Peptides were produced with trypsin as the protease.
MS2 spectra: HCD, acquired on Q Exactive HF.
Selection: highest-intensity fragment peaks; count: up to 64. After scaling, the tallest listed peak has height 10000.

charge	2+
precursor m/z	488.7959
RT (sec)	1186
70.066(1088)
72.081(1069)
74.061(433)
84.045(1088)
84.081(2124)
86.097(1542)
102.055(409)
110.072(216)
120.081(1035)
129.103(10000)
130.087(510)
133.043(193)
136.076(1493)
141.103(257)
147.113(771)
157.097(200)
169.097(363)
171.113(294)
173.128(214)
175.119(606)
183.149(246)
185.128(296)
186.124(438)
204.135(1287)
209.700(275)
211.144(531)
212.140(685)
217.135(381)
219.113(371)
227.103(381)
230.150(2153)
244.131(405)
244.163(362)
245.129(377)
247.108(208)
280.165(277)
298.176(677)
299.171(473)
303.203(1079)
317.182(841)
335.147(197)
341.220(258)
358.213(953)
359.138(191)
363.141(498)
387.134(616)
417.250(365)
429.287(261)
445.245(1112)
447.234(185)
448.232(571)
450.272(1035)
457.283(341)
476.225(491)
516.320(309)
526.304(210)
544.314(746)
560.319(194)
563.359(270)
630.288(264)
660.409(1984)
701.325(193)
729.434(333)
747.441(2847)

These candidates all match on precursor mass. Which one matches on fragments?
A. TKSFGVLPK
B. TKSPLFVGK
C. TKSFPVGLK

Answer: B
In terms of matched b and y ions, the counts are 6 for A, 9 for B and 5 for C.

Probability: 0.99
What each peak is: 129.10 = y1-18, 747.44 = y7, 230.15 = b2, 84.08 = imm(K-17), 660.41 = y6, 86.10 = imm(L/I), 204.14 = y2, 445.25 = internal-SPLF, 70.07 = imm(P), 303.20 = y3, 72.08 = imm(V), 450.27 = y4, 120.08 = imm(F), 358.21 = internal-PLF, 317.18 = b3, 147.11 = y1, 212.14 = b2-18, 298.18 = internal-SPL, 130.09 = y1-17, 299.17 = b3-18, 186.12 = y2-18, 74.06 = a1, 417.25 = internal-LFVG, 457.28 = internal-PLFV, 729.43 = y7-18, 280.17 = internal-SPL-18, 563.36 = y5